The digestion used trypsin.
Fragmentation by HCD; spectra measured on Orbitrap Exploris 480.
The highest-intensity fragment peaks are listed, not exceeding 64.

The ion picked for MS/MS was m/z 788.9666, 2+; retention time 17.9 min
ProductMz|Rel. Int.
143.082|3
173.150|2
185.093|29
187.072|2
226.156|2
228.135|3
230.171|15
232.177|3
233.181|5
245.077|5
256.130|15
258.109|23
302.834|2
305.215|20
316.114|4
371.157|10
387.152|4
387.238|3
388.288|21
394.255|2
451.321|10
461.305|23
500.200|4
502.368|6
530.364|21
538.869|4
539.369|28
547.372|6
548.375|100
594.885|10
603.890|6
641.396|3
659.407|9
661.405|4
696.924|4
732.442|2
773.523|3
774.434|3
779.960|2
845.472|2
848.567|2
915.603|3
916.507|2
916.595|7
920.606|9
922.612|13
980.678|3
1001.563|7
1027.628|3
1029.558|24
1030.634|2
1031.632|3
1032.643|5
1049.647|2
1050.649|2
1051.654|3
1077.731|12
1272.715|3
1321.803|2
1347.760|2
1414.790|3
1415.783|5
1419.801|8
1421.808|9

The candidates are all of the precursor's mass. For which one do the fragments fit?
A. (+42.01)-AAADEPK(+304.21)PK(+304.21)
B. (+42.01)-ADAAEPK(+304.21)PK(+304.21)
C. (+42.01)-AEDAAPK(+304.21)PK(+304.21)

A fits best.

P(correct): 0.99
Peak assignments: [(143.082, "int. AA"), (185.093, "b2"), (187.072, "int. AD"), (228.135, "a3"), (245.077, "int. DE"), (256.130, "b3"), (258.109, "int. AAD"), (305.215, "intact tag"), (316.114, "int. ADE"), (371.157, "b4"), (387.152, "int. AADE"), (451.321, "y1"), (500.200, "b5"), (530.364, "y2-H2O"), (539.369, "y4^2"), (548.375, "y2"), (594.885, "y5-H2O^2"), (603.890, "y5^2"), (641.396, "int. EPK(+304.21)-H2O"), (659.407, "int. EPK(+304.21)"), (661.405, "y6^2"), (696.924, "y7^2"), (732.442, "y8^2"), (774.434, "int. DEPK(+304.21)"), (779.960, "prec-H2O^2"), (980.678, "y3"), (1001.563, "a7"), (1029.558, "b7"), (1077.731, "y4"), (1321.803, "y6")]